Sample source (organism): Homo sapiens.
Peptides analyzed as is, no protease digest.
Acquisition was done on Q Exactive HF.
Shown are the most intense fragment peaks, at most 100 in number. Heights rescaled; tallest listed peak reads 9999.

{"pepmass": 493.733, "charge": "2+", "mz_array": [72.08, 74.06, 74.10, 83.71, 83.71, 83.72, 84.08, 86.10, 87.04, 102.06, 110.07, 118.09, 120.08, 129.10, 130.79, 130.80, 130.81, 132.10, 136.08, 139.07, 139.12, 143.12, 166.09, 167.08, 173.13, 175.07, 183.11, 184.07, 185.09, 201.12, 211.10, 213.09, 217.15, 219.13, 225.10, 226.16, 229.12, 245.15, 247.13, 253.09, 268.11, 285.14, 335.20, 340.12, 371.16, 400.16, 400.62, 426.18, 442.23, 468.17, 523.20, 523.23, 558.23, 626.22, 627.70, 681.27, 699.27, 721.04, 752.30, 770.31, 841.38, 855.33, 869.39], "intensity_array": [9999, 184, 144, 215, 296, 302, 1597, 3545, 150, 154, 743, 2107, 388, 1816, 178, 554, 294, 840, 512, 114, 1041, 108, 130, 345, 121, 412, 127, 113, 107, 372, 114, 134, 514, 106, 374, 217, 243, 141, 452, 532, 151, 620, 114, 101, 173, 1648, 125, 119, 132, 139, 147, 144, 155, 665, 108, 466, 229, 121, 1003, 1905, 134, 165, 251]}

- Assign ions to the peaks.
  118.09 y1 +V, 217.15 y2 +V, 285.14 b2 +FH, 400.16 b3 +D, 699.27 b6 +PDS, 770.31 b7 +A, 869.39 b8 +V, 681.27 b6-H2O, 752.30 b7-H2O, 841.38 a8, 185.09 int(DP-CO), 213.09 int(DP), 225.10 int(HD-CO), 253.09 int(HD), 371.16 int(PDSA), 72.08 V immonium, 110.07 H immonium, 120.08 F immonium

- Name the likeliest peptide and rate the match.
  * FHDPDSAVV	very strong

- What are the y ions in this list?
  y1 and y2.